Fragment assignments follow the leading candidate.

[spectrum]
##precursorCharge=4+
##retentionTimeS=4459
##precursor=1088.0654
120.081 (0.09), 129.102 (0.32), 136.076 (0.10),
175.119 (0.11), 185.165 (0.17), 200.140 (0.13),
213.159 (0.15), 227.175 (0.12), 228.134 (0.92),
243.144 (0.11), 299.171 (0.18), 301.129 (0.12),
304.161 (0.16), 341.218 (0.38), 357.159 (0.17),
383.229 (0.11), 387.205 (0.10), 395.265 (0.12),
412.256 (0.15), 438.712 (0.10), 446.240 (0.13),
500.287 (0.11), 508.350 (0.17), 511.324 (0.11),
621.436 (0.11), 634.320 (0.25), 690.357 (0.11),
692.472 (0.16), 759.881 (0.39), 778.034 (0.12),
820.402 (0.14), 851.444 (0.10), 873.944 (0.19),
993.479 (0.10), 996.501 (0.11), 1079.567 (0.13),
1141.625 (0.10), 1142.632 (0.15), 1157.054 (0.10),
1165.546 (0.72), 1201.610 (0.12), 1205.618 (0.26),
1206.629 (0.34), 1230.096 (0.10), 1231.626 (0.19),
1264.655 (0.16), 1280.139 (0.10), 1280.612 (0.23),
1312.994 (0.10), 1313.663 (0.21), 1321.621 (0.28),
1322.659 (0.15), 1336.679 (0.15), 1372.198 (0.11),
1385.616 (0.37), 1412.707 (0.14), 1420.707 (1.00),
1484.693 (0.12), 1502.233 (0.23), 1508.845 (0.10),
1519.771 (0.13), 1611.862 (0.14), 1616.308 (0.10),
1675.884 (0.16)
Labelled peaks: F immonium 120.08; Y immonium 136.08; y1 175.12; a2 200.14; int. LL 227.18; b2 228.13; int. NK 243.14; int. NLA 299.17; y2 304.16; b3 341.22; int. PALT 383.23; b4 412.26; y7 2+ 438.71; int. NLAF 446.24; int. PALTK 511.32; y5 690.36; y12 2+ 759.88; y14 2+ 873.94; y19 2+ 1165.55; y10 1231.63; y33 3+ 1312.99; y24 2+ 1420.71; y25 2+ 1502.23
Putative peptide: LNLAFVANLFNKYPALTKPENQDIDWTLLEGETREER selected as M+1 - 0.90
Molecular formula: C196H303N51O61
Theoretical neutral mass: 4347.2176 Da
Explained intensity: 48%
Bonds covered: 13 of 36
Residues whose order the peaks leave open: L1-N2, F5-K12, P14-K18, P19-D23, I24-D25, W26-T27, L28-E30, G31-E32, T33-E35

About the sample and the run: Source organism: Homo sapiens. Experimental condition: clinical group: histologically normal; time: fetal; material: ovary; extract: basic reversed-phase peptide fractionation; method: basic reversed-phase fractionation, LTQ Orbitrap Elite; fraction: 04. The peptides result from digestion with trypsin. The spectra were recorded with HCD fragmentation.